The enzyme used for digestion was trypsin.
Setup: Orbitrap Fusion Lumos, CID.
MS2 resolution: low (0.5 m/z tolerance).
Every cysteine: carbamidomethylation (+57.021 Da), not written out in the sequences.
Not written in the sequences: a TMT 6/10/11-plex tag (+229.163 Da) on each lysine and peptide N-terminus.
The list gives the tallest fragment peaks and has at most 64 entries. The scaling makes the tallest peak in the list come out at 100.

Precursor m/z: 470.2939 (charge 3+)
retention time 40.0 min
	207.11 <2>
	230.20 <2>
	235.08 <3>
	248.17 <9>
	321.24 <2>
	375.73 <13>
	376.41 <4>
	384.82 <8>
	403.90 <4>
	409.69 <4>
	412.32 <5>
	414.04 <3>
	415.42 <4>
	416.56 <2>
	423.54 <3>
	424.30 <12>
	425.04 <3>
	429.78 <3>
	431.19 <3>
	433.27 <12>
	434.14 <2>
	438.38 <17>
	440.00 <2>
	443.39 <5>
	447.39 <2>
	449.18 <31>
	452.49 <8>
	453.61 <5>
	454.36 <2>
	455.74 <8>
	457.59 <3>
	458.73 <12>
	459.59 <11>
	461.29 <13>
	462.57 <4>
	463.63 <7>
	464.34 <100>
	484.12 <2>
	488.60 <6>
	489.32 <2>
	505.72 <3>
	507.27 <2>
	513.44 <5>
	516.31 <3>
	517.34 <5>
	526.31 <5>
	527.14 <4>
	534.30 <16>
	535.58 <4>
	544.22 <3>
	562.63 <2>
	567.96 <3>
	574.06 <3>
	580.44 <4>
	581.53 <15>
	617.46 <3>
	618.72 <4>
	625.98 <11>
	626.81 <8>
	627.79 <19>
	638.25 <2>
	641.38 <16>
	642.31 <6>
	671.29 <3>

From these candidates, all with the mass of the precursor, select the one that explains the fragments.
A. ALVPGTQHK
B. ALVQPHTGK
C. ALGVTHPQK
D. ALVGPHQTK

Option B.

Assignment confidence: secure, 99%
Matched peaks:
  375.73 y(5)-H2O(2+)
  384.82 y(5)(2+)
  433.27 y(2)
  434.14 y(2) M+1
  438.38 b(6)(2+)
  449.18 y(6)(2+)
  464.34 p-H2O(3+)
  513.44 b(3)
  534.30 y(3)
  641.38 b(4)
  642.31 b(4) M+1
  671.29 y(4)